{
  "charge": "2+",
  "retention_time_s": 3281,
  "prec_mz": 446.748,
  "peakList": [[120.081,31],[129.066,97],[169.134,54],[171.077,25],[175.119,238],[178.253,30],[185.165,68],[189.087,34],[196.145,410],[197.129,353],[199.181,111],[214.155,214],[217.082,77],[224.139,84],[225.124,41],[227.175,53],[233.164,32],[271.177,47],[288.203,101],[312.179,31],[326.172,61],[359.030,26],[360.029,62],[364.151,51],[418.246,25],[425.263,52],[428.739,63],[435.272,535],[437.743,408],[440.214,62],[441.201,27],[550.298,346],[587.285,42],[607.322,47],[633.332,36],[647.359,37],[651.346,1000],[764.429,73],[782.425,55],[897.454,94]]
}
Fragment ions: F immonium (120.081); y1 (175.119); TD-CO internal (189.087); a2 (214.155); TD internal (217.082); b2-H2O (224.139); b2-NH3 (225.124); y2-NH3 (271.177); y2 (288.203); TDF internal (364.151); y3-NH3 (418.246); y3 (435.272); prec-H2O^2+ (437.743); b4-H2O (440.214); b4-NH3 (441.201); y4 (550.298); b5-H2O (587.285); y5-H2O (633.332); y5 (651.346); y6 (764.429)
Ranked matches:
1. QITDFIR (confidence 0.99)
Cleavages seen: 6 of 6; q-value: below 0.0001; Neutral mass: 891.481 Da; Order not fixed by the main ion series: none

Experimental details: Organism(s): Moorella thermoacetica ATCC 39073. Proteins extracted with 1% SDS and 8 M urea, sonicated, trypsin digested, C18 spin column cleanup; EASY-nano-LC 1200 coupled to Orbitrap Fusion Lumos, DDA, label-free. Experimental condition: strain: ATCC 39073. Protein digestion was performed with trypsin. Fragmentation: HCD; instrument: Orbitrap Fusion Lumos.